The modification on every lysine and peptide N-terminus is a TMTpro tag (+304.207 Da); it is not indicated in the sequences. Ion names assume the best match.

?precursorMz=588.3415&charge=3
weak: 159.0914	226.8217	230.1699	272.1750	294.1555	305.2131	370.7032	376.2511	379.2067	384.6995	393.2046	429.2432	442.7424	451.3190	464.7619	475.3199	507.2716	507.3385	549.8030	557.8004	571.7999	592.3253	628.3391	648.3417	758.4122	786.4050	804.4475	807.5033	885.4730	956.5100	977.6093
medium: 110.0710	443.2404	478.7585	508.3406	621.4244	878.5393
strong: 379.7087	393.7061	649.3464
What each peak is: 451.3190 y1 | 508.3406 y2 | 621.4244 y3 | 807.5033 y4 | 878.5393 y5 | 977.6093 y6 | 376.2511 b1 | 592.3253 b3 | 649.3464 b4 | 786.4050 b5 | 393.7061 b5²⁺ | 885.4730 b6 | 443.2404 b6²⁺ | 956.5100 b7 | 478.7585 b7²⁺ | 571.7999 b8²⁺ | 628.3391 b9²⁺ | 384.6995 b5-H2O²⁺ | 758.4122 a5 | 294.1555 int. GHV | 110.0710 immonium H | 159.0914 immonium W | 305.2131 cleaved tag
Possible sequences:
  ATDGHVAWLGK, high
Molecular formula: C68[13C]14H129N17[15N]4O21 | Precursor mass error: +0.2 ppm | Matched intensity: 79% | Backbone bonds with an ion: 9 of 10 | Order not shown by the fragments: T2-D3

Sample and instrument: Digestion of the proteins employed trypsin. Instrument | Orbitrap Fusion Lumos.